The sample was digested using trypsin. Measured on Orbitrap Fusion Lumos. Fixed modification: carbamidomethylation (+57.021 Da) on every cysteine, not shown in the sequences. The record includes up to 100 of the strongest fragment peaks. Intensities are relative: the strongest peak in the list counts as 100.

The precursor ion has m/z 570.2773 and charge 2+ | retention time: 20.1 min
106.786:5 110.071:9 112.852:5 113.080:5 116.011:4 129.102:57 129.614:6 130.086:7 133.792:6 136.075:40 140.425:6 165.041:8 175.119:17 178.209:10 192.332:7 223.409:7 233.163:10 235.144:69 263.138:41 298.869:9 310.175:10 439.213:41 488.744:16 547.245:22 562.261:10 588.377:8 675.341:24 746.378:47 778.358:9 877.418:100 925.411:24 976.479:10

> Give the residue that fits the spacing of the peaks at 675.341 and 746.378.
It works out to 71.037, which fits alanine (A) (residue mass 71.037).

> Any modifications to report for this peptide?
No modifications to list.

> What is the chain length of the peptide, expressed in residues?
Peptide length = 9 residues.

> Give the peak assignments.
y1: 175.119
y4: 547.245
y5: 675.341
y6: 746.378
y7: 877.418
y7 2+: 439.213
y8: 976.479
y8 2+: 488.744
b2: 263.138
a2: 235.144
Imm-Y: 136.075

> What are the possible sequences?
YVMAKENER
Confidence: 99%

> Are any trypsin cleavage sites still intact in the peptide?
1 in total, after K5.